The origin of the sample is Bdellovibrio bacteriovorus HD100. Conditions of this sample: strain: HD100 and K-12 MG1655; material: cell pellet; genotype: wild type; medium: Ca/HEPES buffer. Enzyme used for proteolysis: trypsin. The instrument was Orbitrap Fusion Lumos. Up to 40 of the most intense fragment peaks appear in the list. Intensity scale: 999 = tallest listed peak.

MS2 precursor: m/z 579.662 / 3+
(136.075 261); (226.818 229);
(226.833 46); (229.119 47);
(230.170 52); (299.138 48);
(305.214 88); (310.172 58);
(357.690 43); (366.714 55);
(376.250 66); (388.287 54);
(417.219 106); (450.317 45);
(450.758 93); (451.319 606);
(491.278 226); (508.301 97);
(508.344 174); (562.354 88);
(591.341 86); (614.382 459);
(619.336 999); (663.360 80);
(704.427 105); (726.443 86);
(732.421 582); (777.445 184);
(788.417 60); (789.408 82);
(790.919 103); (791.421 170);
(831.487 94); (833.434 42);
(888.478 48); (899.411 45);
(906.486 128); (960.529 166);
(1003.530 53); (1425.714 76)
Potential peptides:
  [TMTpro]-ADQIVEYYK[TMTpro] (prob. 0.99)
Modified residues: a TMTpro tag on the N-terminus and a TMTpro tag on K9
Cleavages seen: 8 of 8
Protein: nitrite reductase (cytochrome; ammonia-forming) (nrfA, Q6MJF3)
Residues: 268-276
Species: Bdellovibrio bacteriovorus
Measured neutral mass: 1735.964 Da
Residues the ladder does not order: none
Identified fragments: Y immonium 136.08, internal VE 229.12, intact tag 305.21, b1 376.25, y1 451.32, b2 491.28, a3 591.34, y2 614.38, b3 619.34, a4 704.43, b4 732.42, y3 777.45, b5 831.49, y4-H2O 888.48, y4 906.49, b6 960.53